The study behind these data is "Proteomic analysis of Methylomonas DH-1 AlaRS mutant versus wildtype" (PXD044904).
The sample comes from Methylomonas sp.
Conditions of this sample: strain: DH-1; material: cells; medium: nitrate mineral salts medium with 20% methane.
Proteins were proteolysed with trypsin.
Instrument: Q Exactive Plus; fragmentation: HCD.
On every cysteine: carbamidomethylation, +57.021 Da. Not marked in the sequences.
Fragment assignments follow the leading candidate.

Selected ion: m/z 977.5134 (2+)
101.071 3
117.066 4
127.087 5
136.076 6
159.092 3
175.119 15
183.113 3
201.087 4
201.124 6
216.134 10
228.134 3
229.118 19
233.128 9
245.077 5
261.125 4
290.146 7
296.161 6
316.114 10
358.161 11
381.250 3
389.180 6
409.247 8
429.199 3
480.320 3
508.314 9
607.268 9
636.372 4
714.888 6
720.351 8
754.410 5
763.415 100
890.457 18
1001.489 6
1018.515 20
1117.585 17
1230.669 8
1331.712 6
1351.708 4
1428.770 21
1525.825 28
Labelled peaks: 763.42 is y(14)++; 1525.83 is y(14); 1428.77 is y(13); 1018.52 is y(9); 229.12 is b(2); 890.46 is y(8); 1117.59 is y(10); 175.12 is y(1); 358.16 is b(3); 316.11 is int. DEA; 607.27 is y(5); 508.31 is int. PPTLV; 1230.67 is y(11); 409.25 is int. PPTL; 720.35 is y(6); 290.15 is y(2); 1331.71 is y(12); 296.16 is int. PPT; 201.12 is a(2); 714.89 is y(13)++; 1001.49 is y(9)-NH3; 754.41 is y(14)-H2O++; 245.08 is int. DE; 201.09 is int. EA; 636.37 is int. PPTLVQ; 429.20 is b(4); 101.07 is Q immonium; 228.13 is int. VQ
Sequence: LDEAPPTLVQGLLSTEDR
Probability: 0.99
Chemical formula: C84H140N22O31
Precursor neutral mass: 1953.012 Da